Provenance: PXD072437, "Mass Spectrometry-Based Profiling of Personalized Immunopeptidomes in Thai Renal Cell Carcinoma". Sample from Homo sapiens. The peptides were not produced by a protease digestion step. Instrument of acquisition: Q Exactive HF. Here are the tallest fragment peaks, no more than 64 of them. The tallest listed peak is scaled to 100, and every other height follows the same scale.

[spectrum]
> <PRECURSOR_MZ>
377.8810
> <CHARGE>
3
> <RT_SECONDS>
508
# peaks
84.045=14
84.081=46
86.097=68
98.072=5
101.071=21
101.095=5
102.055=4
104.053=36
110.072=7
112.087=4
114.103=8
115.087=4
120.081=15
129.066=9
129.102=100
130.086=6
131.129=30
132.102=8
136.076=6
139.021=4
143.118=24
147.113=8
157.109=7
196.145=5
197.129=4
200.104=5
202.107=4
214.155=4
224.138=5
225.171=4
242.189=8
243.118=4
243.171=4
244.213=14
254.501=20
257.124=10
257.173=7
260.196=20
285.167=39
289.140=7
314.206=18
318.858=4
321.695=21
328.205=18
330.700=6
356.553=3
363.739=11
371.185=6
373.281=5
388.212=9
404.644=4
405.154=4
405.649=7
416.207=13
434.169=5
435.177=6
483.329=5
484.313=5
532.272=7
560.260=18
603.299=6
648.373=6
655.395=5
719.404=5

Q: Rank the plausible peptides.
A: {"RQMSGAQIKI": "99%"}

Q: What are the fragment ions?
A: y(1) (132.102); y(2) (260.196); y(3) (373.281); b(2) (285.167); b(3) (416.207); b(5) (560.260); y(2)-NH3 (243.171); y(4)-H2O (483.329); y(4)-NH3 (484.313); b(4)-H2O^2+ (243.118); a(2) (257.173); a(3) (388.212); int GAQ (257.124); Imm-Q-NH3 (84.045); Imm-K-NH3 (84.081); Imm-L/I (86.097); Imm-Q (101.071); Imm-M (104.053); Imm-R-NH3 (112.087)